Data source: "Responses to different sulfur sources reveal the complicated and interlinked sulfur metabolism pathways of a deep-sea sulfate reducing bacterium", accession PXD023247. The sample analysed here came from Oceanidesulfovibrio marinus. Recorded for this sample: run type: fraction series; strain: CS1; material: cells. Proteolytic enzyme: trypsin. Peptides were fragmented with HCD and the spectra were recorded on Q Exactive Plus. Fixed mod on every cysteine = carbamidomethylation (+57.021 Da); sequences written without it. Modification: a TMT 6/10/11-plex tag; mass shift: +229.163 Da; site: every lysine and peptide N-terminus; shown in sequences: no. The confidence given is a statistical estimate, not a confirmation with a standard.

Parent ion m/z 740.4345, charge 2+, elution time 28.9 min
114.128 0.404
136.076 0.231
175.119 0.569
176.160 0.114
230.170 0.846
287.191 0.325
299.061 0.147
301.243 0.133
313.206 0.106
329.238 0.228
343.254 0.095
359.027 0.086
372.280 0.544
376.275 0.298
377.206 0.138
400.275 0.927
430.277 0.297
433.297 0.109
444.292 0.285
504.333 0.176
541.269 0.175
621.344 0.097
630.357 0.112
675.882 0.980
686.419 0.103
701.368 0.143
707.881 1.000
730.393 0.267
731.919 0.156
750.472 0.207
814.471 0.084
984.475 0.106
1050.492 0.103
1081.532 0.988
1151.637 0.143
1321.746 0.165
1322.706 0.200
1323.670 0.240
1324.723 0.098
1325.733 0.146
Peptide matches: {"VGQTDFVQK": "highly likely, 90%"}
Molecular formula: C61[13C]8H112N14[15N]2O19
Calculated monoisotopic mass: 1478.8499 Da
Error: +3.1 ppm
Backbone bonds with an ion: 4 of 8
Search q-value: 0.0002
Protein: Flagellar M-ring protein (fliF, A0A6P1ZE88)
Residues: 120-128
Identified fragments: 230.170 tag ion, 301.243 a1+, 329.238 b1+, 376.275 y1+, 504.333 y2+, 730.393 b5+, 731.919 p-NH3++, 750.472 y4+, 1151.637 y8+